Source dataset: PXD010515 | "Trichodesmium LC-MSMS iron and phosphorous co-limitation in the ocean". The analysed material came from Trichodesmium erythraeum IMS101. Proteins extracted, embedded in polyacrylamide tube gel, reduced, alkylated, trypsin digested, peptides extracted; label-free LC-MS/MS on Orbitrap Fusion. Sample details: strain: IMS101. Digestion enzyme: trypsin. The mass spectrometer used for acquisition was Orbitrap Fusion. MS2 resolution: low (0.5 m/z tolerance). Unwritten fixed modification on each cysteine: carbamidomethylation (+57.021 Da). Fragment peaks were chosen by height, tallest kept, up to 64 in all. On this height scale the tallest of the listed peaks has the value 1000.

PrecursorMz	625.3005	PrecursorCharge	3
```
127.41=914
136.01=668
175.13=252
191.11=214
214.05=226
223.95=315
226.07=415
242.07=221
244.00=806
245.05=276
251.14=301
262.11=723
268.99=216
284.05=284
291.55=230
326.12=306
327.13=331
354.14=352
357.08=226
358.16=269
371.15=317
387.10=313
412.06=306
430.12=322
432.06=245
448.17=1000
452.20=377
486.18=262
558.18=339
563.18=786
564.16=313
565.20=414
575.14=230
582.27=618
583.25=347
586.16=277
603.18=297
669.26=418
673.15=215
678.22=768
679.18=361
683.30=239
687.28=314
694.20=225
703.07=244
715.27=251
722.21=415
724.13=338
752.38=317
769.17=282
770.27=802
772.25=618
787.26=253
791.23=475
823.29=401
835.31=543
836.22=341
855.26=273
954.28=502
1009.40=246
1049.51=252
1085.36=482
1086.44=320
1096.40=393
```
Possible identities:
1) NPEM[+15.9949]QGVFNATSPNPVR, probability 98%
PTMs: oxidation on M4
Formula: C79H124N24O27S
Error: +0.4 ppm
Intensity explained: 18%
Backbone bonds with an ion: 8 of 16
Assigned peaks:
- y7, 770.27
- y5, 582.27
- b7, 772.25
- y6, 669.26
- b14²⁺, 752.38
- y3, 371.15
- b11²⁺, 603.18
- y1, 175.13
- y5²⁺, 291.55
- y13²⁺, 694.20
- b6, 673.15